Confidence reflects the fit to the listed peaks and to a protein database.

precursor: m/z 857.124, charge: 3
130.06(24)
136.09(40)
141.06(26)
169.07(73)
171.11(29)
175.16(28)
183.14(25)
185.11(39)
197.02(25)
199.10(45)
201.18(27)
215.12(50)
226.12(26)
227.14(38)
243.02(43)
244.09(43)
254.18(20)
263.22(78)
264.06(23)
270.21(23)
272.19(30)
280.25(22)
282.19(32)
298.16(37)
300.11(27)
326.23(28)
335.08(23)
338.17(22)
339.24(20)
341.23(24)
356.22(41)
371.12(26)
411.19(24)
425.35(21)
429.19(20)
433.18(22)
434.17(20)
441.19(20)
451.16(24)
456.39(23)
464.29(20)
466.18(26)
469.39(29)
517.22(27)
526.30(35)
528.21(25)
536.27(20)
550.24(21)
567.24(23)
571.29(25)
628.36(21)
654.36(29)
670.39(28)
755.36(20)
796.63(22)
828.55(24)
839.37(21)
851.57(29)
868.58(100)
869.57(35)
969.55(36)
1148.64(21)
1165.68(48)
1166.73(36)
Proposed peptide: not identified

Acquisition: organism=Mus musculus. Recorded on Orbitrap Fusion Lumos. Fragments were measured at unit resolution, so match them within 0.5 m/z.